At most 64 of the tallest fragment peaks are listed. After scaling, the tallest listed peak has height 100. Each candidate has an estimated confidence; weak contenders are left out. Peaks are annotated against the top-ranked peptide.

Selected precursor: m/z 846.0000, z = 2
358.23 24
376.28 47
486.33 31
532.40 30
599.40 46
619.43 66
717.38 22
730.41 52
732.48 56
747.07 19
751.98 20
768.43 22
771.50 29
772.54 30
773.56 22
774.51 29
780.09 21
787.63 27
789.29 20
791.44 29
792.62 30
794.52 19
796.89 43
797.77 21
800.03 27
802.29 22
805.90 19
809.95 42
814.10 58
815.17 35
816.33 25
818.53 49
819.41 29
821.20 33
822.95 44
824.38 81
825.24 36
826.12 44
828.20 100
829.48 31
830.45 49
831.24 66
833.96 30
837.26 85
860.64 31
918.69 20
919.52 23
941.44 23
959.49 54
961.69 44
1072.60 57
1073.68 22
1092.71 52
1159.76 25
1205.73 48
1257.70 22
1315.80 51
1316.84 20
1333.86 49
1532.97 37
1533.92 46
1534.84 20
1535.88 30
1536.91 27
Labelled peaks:
y1 +K(tmt): 376.28
y3 +GV: 532.40
y4 +S: 619.43
y5 +I: 732.48
y6 +Q: 860.64
y7 +T: 961.69
y8 +M: 1092.71
y9 +L: 1205.73
y10 +Q: 1333.86
b1 +(tmt)-Q: 358.23
b2 +Q: 486.33
b3 +L: 599.40
b4 +M: 730.41
b6 +TQ: 959.49
b7 +I: 1072.60
b8 +S: 1159.76
b10 +GV: 1315.80
b6-18: 941.44
prec-18^2: 837.26
b7 iso1: 1073.68
b10 iso1: 1316.84
Candidate: (tmt)-QQLMTQISGVK(tmt) 99%
Formula: C68[13C]8H133N17[15N]2O21S | Calculated mass: 1689.9853 Da | Mass error: +0.1 ppm | Intensity explained: 39% | Bond coverage: 9 of 10 | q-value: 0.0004 | From protein: Phosphodiesterase (Pde4b, B1AWC9) | Neutral mass: 1689.985 Da

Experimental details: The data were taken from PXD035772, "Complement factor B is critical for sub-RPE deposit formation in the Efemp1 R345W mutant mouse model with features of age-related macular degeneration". The sample derives from Mus musculus. Proteins were proteolysed with trypsin. Acquisition: CID on Orbitrap Fusion Lumos. MS2 resolution: low (0.5 m/z tolerance).